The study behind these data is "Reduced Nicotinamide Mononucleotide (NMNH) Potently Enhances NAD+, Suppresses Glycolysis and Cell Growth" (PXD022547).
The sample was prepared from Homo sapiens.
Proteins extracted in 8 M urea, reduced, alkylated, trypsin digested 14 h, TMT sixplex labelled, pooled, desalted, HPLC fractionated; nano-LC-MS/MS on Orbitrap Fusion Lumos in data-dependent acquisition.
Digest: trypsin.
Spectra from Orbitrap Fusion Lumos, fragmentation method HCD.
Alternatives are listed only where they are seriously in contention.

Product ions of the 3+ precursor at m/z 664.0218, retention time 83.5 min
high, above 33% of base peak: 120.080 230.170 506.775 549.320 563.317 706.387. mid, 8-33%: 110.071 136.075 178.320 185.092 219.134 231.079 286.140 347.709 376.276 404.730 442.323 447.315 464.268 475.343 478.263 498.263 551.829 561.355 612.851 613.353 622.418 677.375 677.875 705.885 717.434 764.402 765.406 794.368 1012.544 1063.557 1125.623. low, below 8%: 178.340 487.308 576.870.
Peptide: (+229.16)-VIHDNFGIVEGLM(+15.99)TTV - firm
Monoisotopic mass: 1989.0444 Da
Share of listed intensity explained: 67%
Bond coverage: 10 of 15
Observed mass: 1989.044 Da
Specificity: one end was not made by the enzyme
Order not fixed by the main ion series: V1-I2, H3-D4, L12-T14, T15-V16
What each peak is:
219.134 → y_2
442.323 → b_2
347.709 → b_4^2
404.730 → b_5^2
478.263 → b_6^2
1012.544 → b_7
506.775 → b_7^2
1125.623 → b_8
563.317 → b_8^2
612.851 → b_9^2
677.375 → b_10^2
705.885 → b_11^2
498.263 → b_7-NH3^2
286.140 → int(VEG)
110.071 → immonium H
120.080 → immonium F
230.170 → tag ion
613.353 → b_9^2 13C
677.875 → b_10^2 13C
706.387 → b_11^2 13C